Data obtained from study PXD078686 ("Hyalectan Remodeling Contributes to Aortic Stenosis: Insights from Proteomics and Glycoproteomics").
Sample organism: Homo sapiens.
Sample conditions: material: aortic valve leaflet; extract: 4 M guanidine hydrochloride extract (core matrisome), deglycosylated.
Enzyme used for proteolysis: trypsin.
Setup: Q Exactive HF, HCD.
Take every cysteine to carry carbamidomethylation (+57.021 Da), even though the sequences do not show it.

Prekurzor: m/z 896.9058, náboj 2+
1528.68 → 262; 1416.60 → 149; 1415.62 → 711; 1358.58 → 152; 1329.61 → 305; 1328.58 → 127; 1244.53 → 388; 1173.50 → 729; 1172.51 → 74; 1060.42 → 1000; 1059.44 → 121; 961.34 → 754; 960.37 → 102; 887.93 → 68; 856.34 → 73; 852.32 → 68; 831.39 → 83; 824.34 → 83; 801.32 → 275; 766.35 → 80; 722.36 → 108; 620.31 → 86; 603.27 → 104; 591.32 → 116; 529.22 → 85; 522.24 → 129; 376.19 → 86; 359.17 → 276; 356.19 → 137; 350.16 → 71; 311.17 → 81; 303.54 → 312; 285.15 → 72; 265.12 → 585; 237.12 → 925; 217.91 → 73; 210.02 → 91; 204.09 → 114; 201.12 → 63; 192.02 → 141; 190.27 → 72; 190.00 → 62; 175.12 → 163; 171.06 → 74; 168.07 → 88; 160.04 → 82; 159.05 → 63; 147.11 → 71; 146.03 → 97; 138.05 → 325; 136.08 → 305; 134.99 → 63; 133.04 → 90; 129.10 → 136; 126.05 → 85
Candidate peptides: none found
Measured neutral mass: 1791.797 Da